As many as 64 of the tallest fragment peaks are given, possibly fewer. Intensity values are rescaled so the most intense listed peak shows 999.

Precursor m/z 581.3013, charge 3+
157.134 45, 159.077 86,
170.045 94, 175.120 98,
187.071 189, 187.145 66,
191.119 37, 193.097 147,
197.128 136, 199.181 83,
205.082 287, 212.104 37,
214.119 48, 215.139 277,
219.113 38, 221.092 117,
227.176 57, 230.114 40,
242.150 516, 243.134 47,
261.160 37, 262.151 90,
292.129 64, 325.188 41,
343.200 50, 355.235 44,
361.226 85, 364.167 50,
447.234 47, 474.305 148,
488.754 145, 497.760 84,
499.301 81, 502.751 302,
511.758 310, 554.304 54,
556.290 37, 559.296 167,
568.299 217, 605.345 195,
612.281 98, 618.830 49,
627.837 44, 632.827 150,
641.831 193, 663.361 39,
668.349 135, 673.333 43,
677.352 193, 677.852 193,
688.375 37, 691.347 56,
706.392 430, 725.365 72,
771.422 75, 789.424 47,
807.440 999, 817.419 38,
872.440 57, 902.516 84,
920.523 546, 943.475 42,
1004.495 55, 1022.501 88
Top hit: ELYERPPHLFAIADA
Confidence: 99%
Formula: C81H120N20O23
Calculated monoisotopic mass: 1740.8835 Da
Error: -0.8 ppm
Share of listed intensity explained: 35%
Specificity: one end was not made by the enzyme
Residues whose order the peaks leave open: E1-L2, Y3-R5, P6-H8, I12-A13, D14-A15
Peak assignments: y2-H2O at 187.071, y2 at 205.082, a2 at 215.139, b2 at 243.134, b8-H2O²⁺ at 502.751, b8²⁺ at 511.758, b9-H2O²⁺ at 559.296, b9²⁺ at 568.299, b10-H2O²⁺ at 632.827, b10²⁺ at 641.831, internal PPHLFA at 663.361, b11-H2O²⁺ at 668.349, b5-H2O at 673.333, b11²⁺ at 677.352, b11²⁺+i at 677.852, b5 at 691.347, b8-H2O at 1004.495, b8 at 1022.501

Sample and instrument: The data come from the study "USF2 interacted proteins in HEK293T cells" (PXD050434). Source species: Homo sapiens. The sample: strain: HEK293T; material: cells; genotype: overexpression of GFP-USF2; treatment: GFP-Trap pull-down (bait GFP-USF2); extract: GFP-Trap eluate. Cleaved with trypsin. Fragmentation: HCD; instrument: Orbitrap Exploris 240.